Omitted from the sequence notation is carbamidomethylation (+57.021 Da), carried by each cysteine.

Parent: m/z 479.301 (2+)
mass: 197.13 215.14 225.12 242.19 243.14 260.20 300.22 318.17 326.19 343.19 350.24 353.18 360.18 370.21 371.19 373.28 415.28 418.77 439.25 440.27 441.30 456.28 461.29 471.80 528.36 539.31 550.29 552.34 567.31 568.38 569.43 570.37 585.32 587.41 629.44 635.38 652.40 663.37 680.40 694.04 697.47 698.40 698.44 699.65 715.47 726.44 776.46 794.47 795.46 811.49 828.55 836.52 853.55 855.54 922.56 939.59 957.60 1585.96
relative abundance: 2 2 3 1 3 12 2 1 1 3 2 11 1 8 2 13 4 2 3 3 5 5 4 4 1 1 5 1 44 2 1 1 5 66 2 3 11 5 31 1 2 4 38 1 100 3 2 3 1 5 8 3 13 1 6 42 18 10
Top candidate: EIQK(hib)IIK (possible, 45%); alternatively EIQK(hib)ILK (possible, 45%)
Neutral mass: 956.587 Da
What each peak is under the best match:
215.14  a(2)
225.12  b(2)-H2O
242.19  y(2)-H2O
243.14  b(2)
260.20  y(2)
343.19  a(3)
353.18  b(3)-H2O
371.19  b(3)
373.28  y(3)
441.30  internal K(hib)II
456.28  internal IQK(hib)
567.31  b(4)-H2O
585.32  b(4)
587.41  y(4)
680.40  b(5)-H2O
698.40  b(5)
698.44  y(5)-NH3
715.47  y(5)
794.47  b(6)-NH3
811.49  b(6)
828.55  y(6)
957.60  precursor

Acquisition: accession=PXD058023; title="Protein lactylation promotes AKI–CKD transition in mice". The specimen is from Mus musculus. Experimental condition: material: kidney. Digestion enzyme: trypsin. What were the spectra measured on? timsTOF Pro. Note that fragments of known charge are reported as if singly charged.